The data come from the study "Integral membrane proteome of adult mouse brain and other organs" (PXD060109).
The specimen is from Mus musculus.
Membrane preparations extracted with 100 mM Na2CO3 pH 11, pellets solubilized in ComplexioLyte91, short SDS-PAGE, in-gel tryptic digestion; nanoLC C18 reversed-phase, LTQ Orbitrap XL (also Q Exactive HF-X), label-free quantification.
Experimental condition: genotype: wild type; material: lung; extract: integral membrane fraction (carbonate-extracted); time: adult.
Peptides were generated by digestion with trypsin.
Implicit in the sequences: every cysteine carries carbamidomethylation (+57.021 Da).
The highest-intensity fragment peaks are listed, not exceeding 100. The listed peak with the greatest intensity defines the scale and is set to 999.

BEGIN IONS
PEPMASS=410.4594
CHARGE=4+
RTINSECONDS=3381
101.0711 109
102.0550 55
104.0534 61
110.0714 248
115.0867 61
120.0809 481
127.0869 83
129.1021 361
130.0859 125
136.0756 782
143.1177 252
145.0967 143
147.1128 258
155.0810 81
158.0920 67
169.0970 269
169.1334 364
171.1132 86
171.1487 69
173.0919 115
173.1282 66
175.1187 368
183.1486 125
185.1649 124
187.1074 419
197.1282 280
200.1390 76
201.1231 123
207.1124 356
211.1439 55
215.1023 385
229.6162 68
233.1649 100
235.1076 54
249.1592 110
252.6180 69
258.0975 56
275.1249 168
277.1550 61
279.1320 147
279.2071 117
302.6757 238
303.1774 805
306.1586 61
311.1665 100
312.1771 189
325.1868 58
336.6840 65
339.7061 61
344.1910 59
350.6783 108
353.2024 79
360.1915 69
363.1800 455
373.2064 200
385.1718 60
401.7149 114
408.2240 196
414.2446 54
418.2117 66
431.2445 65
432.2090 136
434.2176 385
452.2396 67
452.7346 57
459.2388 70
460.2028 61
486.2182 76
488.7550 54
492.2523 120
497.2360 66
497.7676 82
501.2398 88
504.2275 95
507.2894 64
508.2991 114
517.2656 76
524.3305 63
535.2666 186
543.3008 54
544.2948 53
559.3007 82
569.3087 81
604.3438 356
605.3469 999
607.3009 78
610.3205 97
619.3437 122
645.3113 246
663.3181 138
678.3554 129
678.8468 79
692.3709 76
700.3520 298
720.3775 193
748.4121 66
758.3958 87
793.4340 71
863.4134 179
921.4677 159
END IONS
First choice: HHQTPVYLGATAGMR (prob. 0.99)
PTMs: none
Elemental formula: C71H111N23O20S
Error: -0.7 ppm
Share of listed intensity explained: 30%
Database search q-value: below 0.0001
From protein: Ectonucleoside triphosphate diphosphohydrolase 1 (Entpd1, P55772)
Observed mass: 1637.808 Da
Interpreted peaks: y1 +R (175.12), y2 +M (306.16), y3 +G (363.18), y4 +A (434.22), y5 +T (535.27), y7 +GA (663.32), b2 +HH (275.12), b4 +QT (504.23), b4++ (252.62), b6 +PV (700.35), b6++ (350.68), b7 +Y (863.41), b7++ (432.21), b8++ +L (488.76), b9++ +G (517.27), y1-NH3 (158.09), y7-H2O (645.31), y8-H2O (758.40), y9-H2O (921.47), y11-H2O++ (559.30), b3-H2O (385.17), b4-H2O (486.22), int. PVY (360.19), imm(Q) (101.07), imm(M) (104.05), imm(H) (110.07), imm(Y) (136.08)